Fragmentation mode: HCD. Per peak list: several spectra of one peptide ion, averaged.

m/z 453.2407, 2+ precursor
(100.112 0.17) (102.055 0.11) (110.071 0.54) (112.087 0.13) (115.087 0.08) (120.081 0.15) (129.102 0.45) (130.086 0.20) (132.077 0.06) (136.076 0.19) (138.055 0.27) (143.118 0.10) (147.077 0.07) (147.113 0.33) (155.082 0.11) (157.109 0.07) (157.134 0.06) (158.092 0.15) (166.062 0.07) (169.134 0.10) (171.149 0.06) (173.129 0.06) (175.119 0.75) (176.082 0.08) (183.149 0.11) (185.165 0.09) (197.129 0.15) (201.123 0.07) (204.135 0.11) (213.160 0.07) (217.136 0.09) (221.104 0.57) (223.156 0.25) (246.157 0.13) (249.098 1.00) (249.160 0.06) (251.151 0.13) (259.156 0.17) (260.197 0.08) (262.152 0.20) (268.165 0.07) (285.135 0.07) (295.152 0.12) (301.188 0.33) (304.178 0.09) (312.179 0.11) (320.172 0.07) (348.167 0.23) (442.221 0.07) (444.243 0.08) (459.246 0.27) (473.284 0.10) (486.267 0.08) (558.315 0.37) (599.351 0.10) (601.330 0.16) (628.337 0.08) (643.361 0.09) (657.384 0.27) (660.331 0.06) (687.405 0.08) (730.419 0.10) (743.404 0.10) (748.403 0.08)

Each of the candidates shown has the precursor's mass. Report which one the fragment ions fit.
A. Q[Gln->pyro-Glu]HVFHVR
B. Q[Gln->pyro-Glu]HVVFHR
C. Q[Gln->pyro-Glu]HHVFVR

Answer B: Q[Gln->pyro-Glu]HVVFHR. Ion types: b and y; matched: 5 for A, 7 for B and 3 for C.

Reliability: 0.99
Ion assignments:
  110.07 imm H
  112.09 imm R-NH3
  120.08 imm F
  157.11 y1-H2O
  158.09 y1-NH3
  175.12 y1
  221.10 a2
  249.10 b2
  285.14 int FH
  295.15 y2-NH3
  312.18 y2
  320.17 a3
  348.17 b3
  442.22 y3-NH3
  459.25 y3
  558.32 y4
  657.38 y5